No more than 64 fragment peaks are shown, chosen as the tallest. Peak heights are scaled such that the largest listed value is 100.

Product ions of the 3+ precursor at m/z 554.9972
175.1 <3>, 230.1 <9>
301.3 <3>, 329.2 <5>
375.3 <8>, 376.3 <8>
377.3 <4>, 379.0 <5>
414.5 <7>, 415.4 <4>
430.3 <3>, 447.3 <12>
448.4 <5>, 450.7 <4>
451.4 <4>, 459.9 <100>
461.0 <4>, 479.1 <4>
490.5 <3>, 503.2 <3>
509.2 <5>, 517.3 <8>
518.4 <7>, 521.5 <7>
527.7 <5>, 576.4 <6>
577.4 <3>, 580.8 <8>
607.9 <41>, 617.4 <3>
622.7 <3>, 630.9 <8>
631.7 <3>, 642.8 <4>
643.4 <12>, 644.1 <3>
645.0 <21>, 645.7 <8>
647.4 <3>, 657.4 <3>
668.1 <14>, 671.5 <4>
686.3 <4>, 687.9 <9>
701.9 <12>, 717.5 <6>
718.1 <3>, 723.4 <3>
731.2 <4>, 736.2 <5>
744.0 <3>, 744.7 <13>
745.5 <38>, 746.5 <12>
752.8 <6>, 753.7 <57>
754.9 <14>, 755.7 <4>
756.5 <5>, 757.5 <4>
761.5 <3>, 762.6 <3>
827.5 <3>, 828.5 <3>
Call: [TMT6plex]-VTSLDGK[TMT6plex]ELSR, 99%
Molecular formula: C66[13C]8H129N17[15N]2O23 | Error: -1.2 ppm | Share of listed intensity explained: 38% | Bond coverage: 7 of 10 | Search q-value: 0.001 | Species: Pelagomonas calceolata | Precursor neutral mass: 1661.970 Da
Interpreted peaks:
175.1	y1
329.2	b1
375.3	y3
430.3	b2
459.9	y6^2+
580.8	b7^2+
617.4	y9^2+
645.0	b8^2+
668.1	y10^2+
701.9	b9^2+
745.5	b5
746.5	b5 isotope

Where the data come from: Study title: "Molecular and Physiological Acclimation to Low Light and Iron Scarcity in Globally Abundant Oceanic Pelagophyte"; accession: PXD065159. Sample origin: Pelagomonas calceolata. Sample conditions: strain: CCMP1756; material: cells; medium: Aquil synthetic seawater; mixed conditions: iron replete, deplete and resupply at high and low light, day and night, plus pooled reference; fraction: 10. For digestion, trypsin was used. Which instrument and fragmentation? LTQ Orbitrap Velos and CID. Low-resolution MS/MS; allow 0.5 m/z on fragment masses.